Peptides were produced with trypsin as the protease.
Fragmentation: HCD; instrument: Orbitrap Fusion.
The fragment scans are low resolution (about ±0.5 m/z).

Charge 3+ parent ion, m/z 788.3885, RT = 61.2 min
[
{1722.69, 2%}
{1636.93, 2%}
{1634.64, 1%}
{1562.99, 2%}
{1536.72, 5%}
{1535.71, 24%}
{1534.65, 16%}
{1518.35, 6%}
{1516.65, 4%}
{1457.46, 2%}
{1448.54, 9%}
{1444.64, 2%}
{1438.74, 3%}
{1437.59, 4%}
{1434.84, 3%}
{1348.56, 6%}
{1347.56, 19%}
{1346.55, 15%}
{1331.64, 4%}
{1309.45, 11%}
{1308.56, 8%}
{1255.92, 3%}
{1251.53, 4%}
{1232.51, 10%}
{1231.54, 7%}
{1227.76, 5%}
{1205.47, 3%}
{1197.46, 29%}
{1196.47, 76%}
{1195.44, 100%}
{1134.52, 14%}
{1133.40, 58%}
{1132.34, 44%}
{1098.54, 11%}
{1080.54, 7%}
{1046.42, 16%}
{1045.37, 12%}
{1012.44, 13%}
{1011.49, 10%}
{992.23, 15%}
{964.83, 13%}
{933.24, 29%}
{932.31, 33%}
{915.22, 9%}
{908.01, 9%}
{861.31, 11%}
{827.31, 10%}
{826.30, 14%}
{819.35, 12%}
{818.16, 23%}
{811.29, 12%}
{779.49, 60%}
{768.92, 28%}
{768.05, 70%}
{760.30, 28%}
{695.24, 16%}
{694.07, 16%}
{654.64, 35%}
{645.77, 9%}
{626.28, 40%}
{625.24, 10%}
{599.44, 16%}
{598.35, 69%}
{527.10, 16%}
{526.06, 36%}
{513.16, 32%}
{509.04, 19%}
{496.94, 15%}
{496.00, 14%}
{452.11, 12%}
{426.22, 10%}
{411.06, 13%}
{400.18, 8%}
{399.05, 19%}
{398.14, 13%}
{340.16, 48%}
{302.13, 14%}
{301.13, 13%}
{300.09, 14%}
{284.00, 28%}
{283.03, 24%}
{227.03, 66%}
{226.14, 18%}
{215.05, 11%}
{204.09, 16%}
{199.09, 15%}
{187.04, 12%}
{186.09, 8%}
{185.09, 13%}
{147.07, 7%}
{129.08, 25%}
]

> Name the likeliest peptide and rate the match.
1. ENGQDVSVPELPSGQTVIGHDGK - 99%

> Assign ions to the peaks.
147.07 → y1+
204.09 → y2+
513.16 → y5+
626.28 → y6+
826.30 → y8+
1011.49 → y10+
1098.54 → y11+
1195.44 → y12+
598.35 → y12++
1308.56 → y13+
654.64 → y13++
1437.59 → y14+
1534.65 → y15+
768.05 → y15++
861.31 → y17++
129.08 → y1-H2O+
187.04 → y2-NH3+
302.13 → y3-NH3+
1516.65 → y15-H2O+
226.14 → b2-H2O+
227.03 → b2-NH3+
283.03 → b3-H2O+
284.00 → b3-NH3+
411.06 → b4-H2O+
526.06 → b5-H2O+
625.24 → b6-H2O+
760.30 → b15-H2O++
645.77 → y19+++ or y13-H2O++
527.10 → b5-H2O+ isotope
1196.47 → y12+ isotope
1438.74 → y14+ isotope

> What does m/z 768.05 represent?
Peak at m/z 768.05, assigned y15++: the last 15 residues (PELPSGQTVIGHDGK), charge 2+.

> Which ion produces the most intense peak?
At m/z 1195.44: y12+, corresponding to the last 12 residues (PSGQTVIGHDGK), charge 1+.